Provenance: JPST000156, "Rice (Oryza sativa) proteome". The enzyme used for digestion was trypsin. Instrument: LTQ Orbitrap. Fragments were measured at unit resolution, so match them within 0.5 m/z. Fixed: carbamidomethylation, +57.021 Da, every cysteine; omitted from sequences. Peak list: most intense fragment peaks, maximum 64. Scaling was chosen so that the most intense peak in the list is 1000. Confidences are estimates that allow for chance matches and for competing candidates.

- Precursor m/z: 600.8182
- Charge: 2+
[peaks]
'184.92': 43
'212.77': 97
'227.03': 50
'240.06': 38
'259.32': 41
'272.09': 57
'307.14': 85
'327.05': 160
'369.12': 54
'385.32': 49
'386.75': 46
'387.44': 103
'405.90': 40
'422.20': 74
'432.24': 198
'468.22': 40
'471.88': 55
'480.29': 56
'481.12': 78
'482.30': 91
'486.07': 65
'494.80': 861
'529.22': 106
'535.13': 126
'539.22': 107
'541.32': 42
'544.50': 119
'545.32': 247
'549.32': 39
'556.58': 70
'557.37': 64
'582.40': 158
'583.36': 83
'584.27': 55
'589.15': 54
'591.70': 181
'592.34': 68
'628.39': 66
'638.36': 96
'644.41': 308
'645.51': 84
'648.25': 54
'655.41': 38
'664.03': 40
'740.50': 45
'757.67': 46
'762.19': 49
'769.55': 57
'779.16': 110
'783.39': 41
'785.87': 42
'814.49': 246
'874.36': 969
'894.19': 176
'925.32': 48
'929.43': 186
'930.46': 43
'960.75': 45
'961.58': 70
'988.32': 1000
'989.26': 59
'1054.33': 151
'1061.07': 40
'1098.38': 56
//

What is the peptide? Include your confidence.
LVNPELLDCK (0.99)

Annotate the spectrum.
184.92 a2; 212.77 b2; 307.14 y2; 327.05 b3; 422.20 y3; 494.80 y8++; 535.13 y4; 544.50 y9++; 591.70 precursor-H2O++; 762.19 b7-NH3; 779.16 b7; 874.36 y7; 894.19 b8; 988.32 y8; 989.26 y8 isotope; 1054.33 b9

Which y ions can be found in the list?
y2, y3, y4, y7, y8 and y9.

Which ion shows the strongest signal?
The peak at m/z 988.32 belongs to y8, i.e. the last 8 residues (NPELLDCK), charge 1+.

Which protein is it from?
Uncharacterized protein (B1166B08.10-1, A0A8U0WPN1), residues 60 to 69.

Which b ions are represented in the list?
b2, b3, b7, b8 and b9.